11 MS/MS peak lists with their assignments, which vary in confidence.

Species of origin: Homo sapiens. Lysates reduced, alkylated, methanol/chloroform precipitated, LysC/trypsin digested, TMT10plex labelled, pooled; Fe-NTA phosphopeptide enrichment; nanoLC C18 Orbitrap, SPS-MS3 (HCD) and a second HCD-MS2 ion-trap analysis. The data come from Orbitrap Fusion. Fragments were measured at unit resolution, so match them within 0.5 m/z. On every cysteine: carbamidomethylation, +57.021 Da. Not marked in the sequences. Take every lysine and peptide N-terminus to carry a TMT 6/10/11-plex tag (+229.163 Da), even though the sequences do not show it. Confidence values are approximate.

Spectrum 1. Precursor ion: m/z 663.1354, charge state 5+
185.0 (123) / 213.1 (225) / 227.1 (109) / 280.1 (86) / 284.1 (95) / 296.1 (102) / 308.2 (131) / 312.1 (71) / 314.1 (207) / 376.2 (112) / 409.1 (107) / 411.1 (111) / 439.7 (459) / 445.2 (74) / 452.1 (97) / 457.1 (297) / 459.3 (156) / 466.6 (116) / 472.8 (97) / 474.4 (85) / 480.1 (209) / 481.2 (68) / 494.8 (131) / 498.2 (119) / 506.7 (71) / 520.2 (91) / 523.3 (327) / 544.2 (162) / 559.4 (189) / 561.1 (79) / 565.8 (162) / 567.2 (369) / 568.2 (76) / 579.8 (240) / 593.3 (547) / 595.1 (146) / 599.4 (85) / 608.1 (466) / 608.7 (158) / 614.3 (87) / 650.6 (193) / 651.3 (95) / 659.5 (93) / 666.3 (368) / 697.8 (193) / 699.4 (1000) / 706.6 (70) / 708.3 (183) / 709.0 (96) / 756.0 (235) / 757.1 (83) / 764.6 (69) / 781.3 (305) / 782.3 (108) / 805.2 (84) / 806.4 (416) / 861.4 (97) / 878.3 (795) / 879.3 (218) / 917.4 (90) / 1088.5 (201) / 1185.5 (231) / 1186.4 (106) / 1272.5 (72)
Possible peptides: {"ASS[Phospho]PHQAGLGLSLTPSPESPPLPDVSAFSR": "80%", "AS[Phospho]SPHQAGLGLSLTPSPESPPLPDVSAFSR": "20%"}
The peaks do not settle the modification site.
Measured neutral mass: 3310.641 Da
Peak annotations under the best match: 409.1 is y3 +FSR | 480.1 is y4 +A | 567.2 is y5 +S | 284.1 is y5++ | 666.3 is y6 +V | 781.3 is y7 +D | 878.3 is y8 +P | 439.7 is y8++ | 1088.5 is y10 +PL | 1185.5 is y11 +P | 593.3 is y11++ | 1272.5 is y12 +S | 917.4 is b6 | 459.3 is b6++ | 494.8 is b7++ +A | 523.3 is b8++ +G | 579.8 is b9++ +L | 608.1 is b10++ +G | 708.3 is b12++ +LS | 764.6 is b13++ +L | 457.1 is b3-H3PO4 | 474.4 is b8-H3PO4++ | 559.4 is b10-H3PO4++ | 481.2 is y4 isotope | 568.2 is y5 isotope | 782.3 is y7 isotope | 879.3 is y8 isotope | 1186.4 is y11 isotope

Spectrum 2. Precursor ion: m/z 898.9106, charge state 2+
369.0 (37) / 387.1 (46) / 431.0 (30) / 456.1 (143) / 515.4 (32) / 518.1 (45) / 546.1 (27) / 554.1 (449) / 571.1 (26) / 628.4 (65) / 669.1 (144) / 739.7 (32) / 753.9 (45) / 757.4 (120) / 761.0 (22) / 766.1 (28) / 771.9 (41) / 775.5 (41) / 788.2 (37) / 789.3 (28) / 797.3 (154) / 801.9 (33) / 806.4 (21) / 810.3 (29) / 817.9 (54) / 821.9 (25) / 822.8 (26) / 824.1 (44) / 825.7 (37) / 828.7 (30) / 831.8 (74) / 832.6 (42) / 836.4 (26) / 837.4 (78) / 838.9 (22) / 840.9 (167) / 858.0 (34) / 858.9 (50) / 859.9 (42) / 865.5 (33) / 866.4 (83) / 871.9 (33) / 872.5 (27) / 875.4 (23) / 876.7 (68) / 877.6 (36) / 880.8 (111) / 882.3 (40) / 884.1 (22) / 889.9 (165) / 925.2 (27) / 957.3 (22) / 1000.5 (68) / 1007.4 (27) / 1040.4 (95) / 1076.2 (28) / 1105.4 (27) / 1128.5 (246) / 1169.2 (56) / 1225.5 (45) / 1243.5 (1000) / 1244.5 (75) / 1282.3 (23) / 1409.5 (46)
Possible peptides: {"ATLLEDQQDPSPSS[Phospho]": "65%", "ATLLEDQQDPS[Phospho]PSS": "25%", "ATLLEDQQDPSPS[Phospho]S": "5%"}
The peaks do not settle the modification site.
Measured neutral mass: 1795.807 Da
Peak annotations under the best match: 554.1 is y5 | 669.1 is y6 +D | 797.3 is y7 +Q | 925.2 is y8 +Q | 1040.4 is y9 +D | 1169.2 is y10 +E | 1282.3 is y11 +L | 515.4 is b3 +ATL | 628.4 is b4 +L | 757.4 is b5 +E | 872.5 is b6 +D | 1000.5 is b7 +Q | 1128.5 is b8 +Q | 1243.5 is b9 +D | 456.1 is y5-H3PO4 | 571.1 is y6-H3PO4 | 1225.5 is b9-H2O | 889.9 is p-H2O++ | 1244.5 is b9 isotope

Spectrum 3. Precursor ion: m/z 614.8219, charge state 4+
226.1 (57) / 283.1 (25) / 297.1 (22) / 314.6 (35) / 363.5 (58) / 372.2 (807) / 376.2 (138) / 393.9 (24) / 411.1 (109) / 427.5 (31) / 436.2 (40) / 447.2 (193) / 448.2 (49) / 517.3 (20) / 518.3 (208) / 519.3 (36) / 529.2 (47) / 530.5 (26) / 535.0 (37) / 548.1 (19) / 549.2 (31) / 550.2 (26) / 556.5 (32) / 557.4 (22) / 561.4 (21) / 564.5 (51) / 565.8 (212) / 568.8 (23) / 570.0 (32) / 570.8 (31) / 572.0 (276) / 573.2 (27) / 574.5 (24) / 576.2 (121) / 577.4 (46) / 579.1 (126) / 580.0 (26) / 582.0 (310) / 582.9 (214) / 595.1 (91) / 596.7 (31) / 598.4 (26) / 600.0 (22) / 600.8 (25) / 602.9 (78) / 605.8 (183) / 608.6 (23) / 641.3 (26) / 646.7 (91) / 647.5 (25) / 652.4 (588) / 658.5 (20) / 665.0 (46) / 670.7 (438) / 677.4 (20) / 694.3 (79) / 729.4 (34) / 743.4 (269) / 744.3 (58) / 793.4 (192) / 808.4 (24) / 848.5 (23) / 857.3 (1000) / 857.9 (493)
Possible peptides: {"SS[Phospho]PSARPPDVPGQQPQAAK": "65%", "S[Phospho]SPSARPPDVPGQQPQAAK": "15%", "SSPS[Phospho]ARPPDVPGQQPQAAK": "15%"}
The peaks do not settle the modification site.
Measured neutral mass: 2455.258 Da
Peak annotations under the best match: 376.2 is y1 +K | 447.2 is y2 +A | 518.3 is y3 +A | 743.4 is y5 +PQ | 372.2 is y5++ | 652.4 is b10++ | 729.4 is b12++ +PG | 793.4 is b13++ +Q | 857.3 is b14++ +Q | 641.3 is b5-H3PO4 | 808.4 is b14-H3PO4++ | 519.3 is y3 isotope

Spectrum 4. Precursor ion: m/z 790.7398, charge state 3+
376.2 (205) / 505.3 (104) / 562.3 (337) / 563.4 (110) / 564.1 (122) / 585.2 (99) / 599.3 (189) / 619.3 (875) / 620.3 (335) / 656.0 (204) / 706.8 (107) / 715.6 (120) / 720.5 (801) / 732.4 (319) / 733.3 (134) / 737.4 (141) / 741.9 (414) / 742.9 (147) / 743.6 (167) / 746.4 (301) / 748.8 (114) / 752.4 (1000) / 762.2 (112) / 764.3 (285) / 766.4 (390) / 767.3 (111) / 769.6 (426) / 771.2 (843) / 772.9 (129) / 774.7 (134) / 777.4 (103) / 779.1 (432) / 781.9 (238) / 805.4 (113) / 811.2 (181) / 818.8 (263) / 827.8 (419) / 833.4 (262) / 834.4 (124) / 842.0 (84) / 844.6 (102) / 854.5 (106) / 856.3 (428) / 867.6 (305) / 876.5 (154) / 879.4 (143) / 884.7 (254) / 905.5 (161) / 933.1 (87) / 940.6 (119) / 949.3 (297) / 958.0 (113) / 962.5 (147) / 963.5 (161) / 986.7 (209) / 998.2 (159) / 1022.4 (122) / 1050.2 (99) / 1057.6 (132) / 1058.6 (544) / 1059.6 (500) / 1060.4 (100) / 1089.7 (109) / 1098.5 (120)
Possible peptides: {"AS[Phospho]QSRPNSSALETLGGEK": "35%", "ASQSRPNSS[Phospho]ALETLGGEK": "30%", "ASQS[Phospho]RPNSSALETLGGEK": "25%", "ASQSRPNS[Phospho]SALETLGGEK": "10%"}
The peaks do not settle the modification site.
Measured neutral mass: 2369.198 Da
Peak annotations under the best match: 376.2 is y1 +K | 505.3 is y2 +E | 562.3 is y3 +G | 619.3 is y4 +G | 732.4 is y5 +L | 833.4 is y6 +T | 962.5 is y7 +E | 766.4 is y13++ | 844.6 is y14++ +R | 769.6 is b12++ | 876.5 is b14++ +TL | 998.2 is b17++ +GGE | 1057.6 is y8-H2O | 1058.6 is y8-NH3 | 585.2 is b4-H3PO4 | 599.3 is b10-H3PO4++ | 656.0 is b11-H3PO4++ | 720.5 is b12-H3PO4++ | 1022.4 is a7 | 563.4 is y3 isotope | 620.3 is y4 isotope | 733.3 is y5 isotope | 834.4 is y6 isotope

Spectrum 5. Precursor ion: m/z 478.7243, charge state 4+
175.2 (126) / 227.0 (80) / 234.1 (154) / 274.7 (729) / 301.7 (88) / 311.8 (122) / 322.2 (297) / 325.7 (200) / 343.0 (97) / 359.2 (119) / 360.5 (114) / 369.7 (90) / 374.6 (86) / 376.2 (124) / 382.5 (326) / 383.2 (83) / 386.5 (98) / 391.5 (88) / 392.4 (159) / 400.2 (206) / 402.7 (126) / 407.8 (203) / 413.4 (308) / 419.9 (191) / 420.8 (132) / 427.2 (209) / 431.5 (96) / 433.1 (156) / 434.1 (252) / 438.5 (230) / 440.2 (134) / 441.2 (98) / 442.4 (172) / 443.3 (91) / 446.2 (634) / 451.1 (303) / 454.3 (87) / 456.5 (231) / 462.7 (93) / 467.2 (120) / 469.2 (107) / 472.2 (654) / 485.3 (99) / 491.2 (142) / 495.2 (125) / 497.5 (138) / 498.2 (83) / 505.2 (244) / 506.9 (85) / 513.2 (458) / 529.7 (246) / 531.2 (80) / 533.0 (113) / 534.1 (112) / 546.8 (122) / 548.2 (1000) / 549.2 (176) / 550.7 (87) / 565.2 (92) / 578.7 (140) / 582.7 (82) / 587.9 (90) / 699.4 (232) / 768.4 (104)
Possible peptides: {"TS[Phospho]IHNFM[Oxidation]AHPEFR": "50%", "T[Phospho]SIHNFM[Oxidation]AHPEFR": "50%"}
The peaks do not settle the modification site.
Measured neutral mass: 1910.868 Da
Peak annotations under the best match: 175.2 is y1 +R | 322.2 is y2 +F | 451.1 is y3 +E | 548.2 is y4 +P | 274.7 is y4++ | 582.7 is y9++ | 472.2 is y11+++ +IH | 498.2 is b2 +TS[Phospho] | 374.6 is b4++ +IH | 505.2 is b6++ +NF | 578.7 is b7++ +M[Oxidation] | 531.2 is y4-NH3 | 400.2 is b2-H3PO4 | 513.2 is b3-H3PO4 | 325.7 is b4-H3PO4++ | 382.5 is b5-H3PO4++ | 454.3 is p-H3PO4++++ | 549.2 is y4 isotope

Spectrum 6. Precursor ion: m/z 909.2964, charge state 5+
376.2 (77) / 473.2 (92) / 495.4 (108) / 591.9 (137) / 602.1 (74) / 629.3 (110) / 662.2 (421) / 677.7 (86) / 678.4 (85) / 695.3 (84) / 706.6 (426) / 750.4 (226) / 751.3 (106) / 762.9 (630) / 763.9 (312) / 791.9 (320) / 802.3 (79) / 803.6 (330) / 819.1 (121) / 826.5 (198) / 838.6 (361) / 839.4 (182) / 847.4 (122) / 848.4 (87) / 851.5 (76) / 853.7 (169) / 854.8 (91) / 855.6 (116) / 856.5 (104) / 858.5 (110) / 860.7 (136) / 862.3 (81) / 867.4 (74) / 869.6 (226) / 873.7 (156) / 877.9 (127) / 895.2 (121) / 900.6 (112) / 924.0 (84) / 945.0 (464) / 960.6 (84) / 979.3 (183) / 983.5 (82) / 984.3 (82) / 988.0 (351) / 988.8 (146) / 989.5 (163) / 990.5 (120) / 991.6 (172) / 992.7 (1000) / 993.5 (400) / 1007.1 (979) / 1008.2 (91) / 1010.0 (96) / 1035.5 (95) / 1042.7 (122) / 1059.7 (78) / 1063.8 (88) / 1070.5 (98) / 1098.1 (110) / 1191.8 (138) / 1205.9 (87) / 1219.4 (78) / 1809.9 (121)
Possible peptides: no confident match
Measured neutral mass: 4541.446 Da

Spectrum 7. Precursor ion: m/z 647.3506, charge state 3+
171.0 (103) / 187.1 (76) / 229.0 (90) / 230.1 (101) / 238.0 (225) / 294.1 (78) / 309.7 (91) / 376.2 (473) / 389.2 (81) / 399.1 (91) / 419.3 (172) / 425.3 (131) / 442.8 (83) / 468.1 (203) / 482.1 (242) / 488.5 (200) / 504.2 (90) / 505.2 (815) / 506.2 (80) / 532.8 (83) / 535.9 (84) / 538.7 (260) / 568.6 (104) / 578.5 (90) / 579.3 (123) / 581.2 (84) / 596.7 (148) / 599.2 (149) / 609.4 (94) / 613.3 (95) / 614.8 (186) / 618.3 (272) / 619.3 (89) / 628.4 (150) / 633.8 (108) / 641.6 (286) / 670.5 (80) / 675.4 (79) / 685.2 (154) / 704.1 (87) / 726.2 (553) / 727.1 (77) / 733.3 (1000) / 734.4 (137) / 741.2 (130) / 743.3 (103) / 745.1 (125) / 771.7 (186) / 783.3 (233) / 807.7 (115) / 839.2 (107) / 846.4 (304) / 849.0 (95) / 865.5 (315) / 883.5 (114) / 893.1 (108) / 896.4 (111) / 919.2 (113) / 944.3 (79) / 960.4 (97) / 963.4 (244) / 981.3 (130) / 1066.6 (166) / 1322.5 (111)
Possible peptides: {"SS[Phospho]LEGPTILDIEK": "75%", "S[Phospho]SLEGPTILDIEK": "25%"}
The peaks do not settle the modification site.
Measured neutral mass: 1939.030 Da
Peak annotations under the best match: 376.2 is y1 +K | 505.2 is y2 +E | 618.3 is y3 +I | 309.7 is y3++ | 733.3 is y4 +D | 846.4 is y5 +L | 579.3 is y8++ +PTI | 726.2 is b4 | 783.3 is b5 +G | 981.3 is b7 +PT | 1322.5 is b10 +ILD | 685.2 is b5-H3PO4 | 538.7 is b8-H2O++ | 614.8 is p-H3PO4+++ | 506.2 is y2 isotope | 619.3 is y3 isotope | 727.1 is b4 isotope | 734.4 is y4 isotope

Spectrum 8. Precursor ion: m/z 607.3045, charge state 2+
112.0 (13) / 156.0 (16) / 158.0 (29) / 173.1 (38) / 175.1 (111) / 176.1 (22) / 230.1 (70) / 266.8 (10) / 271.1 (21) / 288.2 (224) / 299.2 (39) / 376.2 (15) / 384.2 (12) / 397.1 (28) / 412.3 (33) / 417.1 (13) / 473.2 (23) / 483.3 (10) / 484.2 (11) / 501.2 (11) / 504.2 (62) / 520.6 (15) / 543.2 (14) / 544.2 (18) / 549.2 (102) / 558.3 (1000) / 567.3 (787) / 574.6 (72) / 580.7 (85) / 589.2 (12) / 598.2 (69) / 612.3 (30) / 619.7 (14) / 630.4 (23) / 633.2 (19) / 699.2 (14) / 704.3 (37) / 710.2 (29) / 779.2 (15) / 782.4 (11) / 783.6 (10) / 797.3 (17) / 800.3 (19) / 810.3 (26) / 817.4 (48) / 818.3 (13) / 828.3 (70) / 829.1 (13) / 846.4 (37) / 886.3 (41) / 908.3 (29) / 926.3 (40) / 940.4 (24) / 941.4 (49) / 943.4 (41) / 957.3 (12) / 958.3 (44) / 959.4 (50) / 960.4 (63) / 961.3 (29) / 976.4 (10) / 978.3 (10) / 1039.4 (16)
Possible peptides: {"S[Phospho]LAESELR": "99%"}
Modified residues: phosphorylation on S1
Formula: C45[13C]4H86N12[15N]O20P
Share of listed intensity explained: 50%
Bond coverage: 6 of 7
Measured neutral mass: 1212.594 Da
Peak annotations: 175.1 is y1 +R | 288.2 is y2 +L | 504.2 is y4 +SE | 704.3 is y6 +AE | 817.4 is y7 +L | 397.1 is b1 +S[Phospho] | 710.2 is b4 +LAE | 797.3 is b5 +S | 926.3 is b6 +E | 158.0 is y1-NH3 | 271.1 is y2-NH3 | 412.3 is b2-H3PO4 | 483.3 is b3-H3PO4 | 612.3 is b4-H3PO4 | 699.2 is b5-H3PO4 | 828.3 is b6-H3PO4 | 908.3 is b6-H2O | 941.4 is b7-H3PO4 | 558.3 is p-H3PO4++ | 598.2 is p-H2O++ | 818.3 is y7 isotope

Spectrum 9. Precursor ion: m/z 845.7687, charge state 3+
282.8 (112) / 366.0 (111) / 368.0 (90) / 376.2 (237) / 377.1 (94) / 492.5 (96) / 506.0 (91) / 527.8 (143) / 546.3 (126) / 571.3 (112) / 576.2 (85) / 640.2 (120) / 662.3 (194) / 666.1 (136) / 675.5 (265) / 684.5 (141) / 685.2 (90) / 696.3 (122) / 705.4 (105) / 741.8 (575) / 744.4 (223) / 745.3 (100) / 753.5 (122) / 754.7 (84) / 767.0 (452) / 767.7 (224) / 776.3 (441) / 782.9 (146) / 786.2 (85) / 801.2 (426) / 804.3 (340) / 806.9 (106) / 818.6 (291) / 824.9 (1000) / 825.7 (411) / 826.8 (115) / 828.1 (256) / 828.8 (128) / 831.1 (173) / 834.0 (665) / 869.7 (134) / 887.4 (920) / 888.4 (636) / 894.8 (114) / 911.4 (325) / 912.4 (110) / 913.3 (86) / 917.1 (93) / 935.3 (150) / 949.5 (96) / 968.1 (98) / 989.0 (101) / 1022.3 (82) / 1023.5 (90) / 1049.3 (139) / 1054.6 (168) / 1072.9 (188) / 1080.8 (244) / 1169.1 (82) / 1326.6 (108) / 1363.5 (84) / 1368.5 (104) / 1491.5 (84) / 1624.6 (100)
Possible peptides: {"M[Oxidation]PSTPQPPNTAGTVS[Phospho]PTGIK": "95%"}
Modified residues: oxidation on M1 and phosphorylation on S15
Formula: C101[13C]8H182N25[15N]2O37PS
Share of listed intensity explained: 42%
Bond coverage: 8 of 19
Measured neutral mass: 2534.284 Da
Peak annotations: 376.2 is y1 +K | 546.3 is y3 +GI | 744.4 is y5 +PT | 911.4 is y6 +S[Phospho] | 776.3 is y13++ | 824.9 is y14++ +P | 662.3 is b4 | 887.4 is b6 +PQ | 684.5 is b11++ | 1624.6 is b14 +GTV | 1080.8 is b19++ | 571.3 is y10-H3PO4++ | 675.5 is b11-H2O++ | 804.3 is b14-H2O++ or b14-NH3++ | 745.3 is y5 isotope | 888.4 is b6 isotope | 912.4 is y6 isotope

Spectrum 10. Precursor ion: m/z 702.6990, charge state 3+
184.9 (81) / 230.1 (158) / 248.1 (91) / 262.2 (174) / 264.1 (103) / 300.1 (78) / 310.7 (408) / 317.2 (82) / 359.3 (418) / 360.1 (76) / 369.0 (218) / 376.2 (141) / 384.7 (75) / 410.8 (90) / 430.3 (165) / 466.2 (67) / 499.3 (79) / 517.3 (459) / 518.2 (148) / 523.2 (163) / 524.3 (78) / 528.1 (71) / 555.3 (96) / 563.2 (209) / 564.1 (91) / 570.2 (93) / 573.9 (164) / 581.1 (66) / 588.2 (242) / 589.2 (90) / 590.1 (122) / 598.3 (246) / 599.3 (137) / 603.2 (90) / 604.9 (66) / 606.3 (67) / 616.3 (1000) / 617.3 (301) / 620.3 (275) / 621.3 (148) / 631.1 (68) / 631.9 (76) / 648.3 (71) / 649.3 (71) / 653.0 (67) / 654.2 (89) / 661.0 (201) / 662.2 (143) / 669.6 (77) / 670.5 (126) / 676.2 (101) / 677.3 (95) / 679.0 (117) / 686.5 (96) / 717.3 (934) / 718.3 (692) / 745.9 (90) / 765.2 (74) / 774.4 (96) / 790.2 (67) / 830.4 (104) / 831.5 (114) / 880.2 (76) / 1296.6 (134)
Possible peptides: {"SISVPPS[Phospho]PSDIPPPGPPR": "70%", "SISVPPSPS[Phospho]DIPPPGPPR": "25%"}
The peaks do not settle the modification site.
Measured neutral mass: 2105.075 Da
Peak annotations under the best match: 369.0 is y3 +PPR | 523.2 is y5 +PG | 262.2 is y5++ | 620.3 is y6 +P | 310.7 is y6++ | 717.3 is y7 +P | 359.3 is y7++ | 830.4 is y8 +I | 1296.6 is y12 | 745.9 is y14++ +PP | 317.2 is b1 +S | 430.3 is b2 +I | 517.3 is b3 +S | 616.3 is b4 +V | 581.1 is b9++ | 603.2 is y6-NH3 | 648.3 is y13-H3PO4++ | 790.2 is y16-H3PO4++ | 499.3 is b3-H2O | 598.3 is b4-H2O | 686.5 is b11-H2O++ | 518.2 is b3 isotope | 617.3 is b4 isotope | 621.3 is y6 isotope

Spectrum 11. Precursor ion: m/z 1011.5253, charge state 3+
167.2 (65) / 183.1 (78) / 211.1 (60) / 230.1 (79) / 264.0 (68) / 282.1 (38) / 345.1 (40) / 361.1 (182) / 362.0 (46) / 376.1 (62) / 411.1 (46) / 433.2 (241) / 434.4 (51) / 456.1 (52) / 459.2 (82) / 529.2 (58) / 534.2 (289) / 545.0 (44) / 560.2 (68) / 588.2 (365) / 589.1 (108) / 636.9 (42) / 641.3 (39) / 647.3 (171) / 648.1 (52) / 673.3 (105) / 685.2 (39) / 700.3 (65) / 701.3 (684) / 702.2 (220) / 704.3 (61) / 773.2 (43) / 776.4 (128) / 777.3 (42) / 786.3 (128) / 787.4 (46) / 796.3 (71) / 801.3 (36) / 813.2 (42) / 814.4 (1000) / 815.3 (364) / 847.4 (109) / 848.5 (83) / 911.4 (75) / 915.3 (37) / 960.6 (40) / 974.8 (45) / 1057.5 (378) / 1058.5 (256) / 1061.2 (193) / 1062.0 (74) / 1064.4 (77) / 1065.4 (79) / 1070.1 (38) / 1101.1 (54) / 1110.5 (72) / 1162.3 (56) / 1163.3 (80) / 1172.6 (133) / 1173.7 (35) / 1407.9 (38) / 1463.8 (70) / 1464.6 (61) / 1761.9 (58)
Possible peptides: {"DNELLPPPS[Phospho]PSLGSFDPLAELTGK": "95%"}
Modified residues: phosphorylation on S9
Formula: C128[13C]8H217N28[15N]2O45P
Share of listed intensity explained: 76%
Bond coverage: 15 of 23
Measured neutral mass: 3031.554 Da
Peak annotations: 376.1 is y1 +K | 433.2 is y2 +G | 534.2 is y3 +T | 647.3 is y4 +L | 776.4 is y5 +E | 847.4 is y6 +A | 1057.5 is y8 +PL | 529.2 is y8++ | 1172.6 is y9 +D | 1463.8 is y12 +GSF | 1110.5 is y19++ | 345.1 is b1 +D | 459.2 is b2 +N | 588.2 is b3 +E | 701.3 is b4 +L | 814.4 is b5 +L | 911.4 is b6 +P | 915.3 is y16-H3PO4++ | 1101.1 is y19-H2O++ | 796.3 is b5-H2O | 560.2 is a3 | 673.3 is a4 | 786.3 is a5 | 1061.2 is y19-H3PO4++ or y18++ | 434.4 is y2 isotope | 589.1 is b3 isotope | 648.1 is y4 isotope | 702.2 is b4 isotope | 777.3 is y5 isotope | 815.3 is b5 isotope | 1058.5 is y8 isotope | 1173.7 is y9 isotope | 1464.6 is y12 isotope